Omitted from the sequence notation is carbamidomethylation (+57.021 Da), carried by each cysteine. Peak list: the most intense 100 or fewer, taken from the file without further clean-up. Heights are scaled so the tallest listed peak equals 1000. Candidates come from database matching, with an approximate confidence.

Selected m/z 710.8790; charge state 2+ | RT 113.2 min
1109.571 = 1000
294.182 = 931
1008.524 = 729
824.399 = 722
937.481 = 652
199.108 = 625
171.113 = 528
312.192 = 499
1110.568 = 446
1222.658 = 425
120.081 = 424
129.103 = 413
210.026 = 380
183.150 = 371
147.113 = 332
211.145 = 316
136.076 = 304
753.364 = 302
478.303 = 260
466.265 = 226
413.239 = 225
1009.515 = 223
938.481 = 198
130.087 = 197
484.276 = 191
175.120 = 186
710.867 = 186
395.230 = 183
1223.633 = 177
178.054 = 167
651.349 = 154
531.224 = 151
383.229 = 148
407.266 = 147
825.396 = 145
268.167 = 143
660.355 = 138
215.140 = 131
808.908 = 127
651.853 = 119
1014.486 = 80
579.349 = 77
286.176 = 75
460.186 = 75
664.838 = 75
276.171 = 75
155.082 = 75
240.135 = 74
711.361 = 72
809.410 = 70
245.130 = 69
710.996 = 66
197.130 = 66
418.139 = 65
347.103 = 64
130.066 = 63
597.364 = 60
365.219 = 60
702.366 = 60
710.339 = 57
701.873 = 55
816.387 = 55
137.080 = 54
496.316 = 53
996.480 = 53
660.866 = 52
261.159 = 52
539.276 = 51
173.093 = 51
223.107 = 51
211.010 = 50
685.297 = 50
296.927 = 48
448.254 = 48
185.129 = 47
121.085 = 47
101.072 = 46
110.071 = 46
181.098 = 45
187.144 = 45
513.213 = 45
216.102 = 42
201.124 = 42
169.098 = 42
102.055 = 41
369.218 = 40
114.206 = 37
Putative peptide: TPLTALACDAIFK (confidence 99%)
PTMs: only the fixed ones | Chemical formula: C64H105N15O19S | Error: +0.2 ppm | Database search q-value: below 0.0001
Marked peaks: 120.081: F immonium; 121.085: F immonium iso1; 129.103: y1-H2O; 130.087: y1-NH3; 147.113: y1; 155.082: int. TA-H2O; 171.113: a2; 173.093: int. TA; 181.098: b2-H2O; 183.150: int. PL-CO; 185.129: int. AL; 187.144: int. LT-CO; 197.130: int. LT-H2O; 199.108: b2; 211.145: int. PL; 215.140: int. LT; 261.159: int. IF; 268.167: int. LTA-H2O; 276.171: y2-H2O; 286.176: int. LTA; 294.182: y2; 312.192: b3; 347.103: int. ACD; 383.229: int. PLTA; 395.230: b4-H2O; 407.266: y3; 413.239: b4; 418.139: int. ACDA; 460.186: int. LACD; 466.265: b5-H2O; 478.303: y4; 484.276: b5; 496.316: int. PLTAL; 579.349: b6-H2O; 597.364: b6; 651.349: y12-H2O 2+; 651.853: y12-H2O 2+ iso1; 660.355: y12 2+; 701.873: p-H2O 2+; 702.366: p-NH3 2+; 753.364: y6; 824.399: y7; 825.396: y7 iso1; 937.481: y8; 938.481: y8 iso1; 996.480: b10-H2O; 1008.524: y9; 1014.486: b10; 1109.571: y10; 1110.568: y10 iso1; 1222.658: y11

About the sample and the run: Enzymatic digestion was performed using trypsin. Acquisition was done on Q Exactive.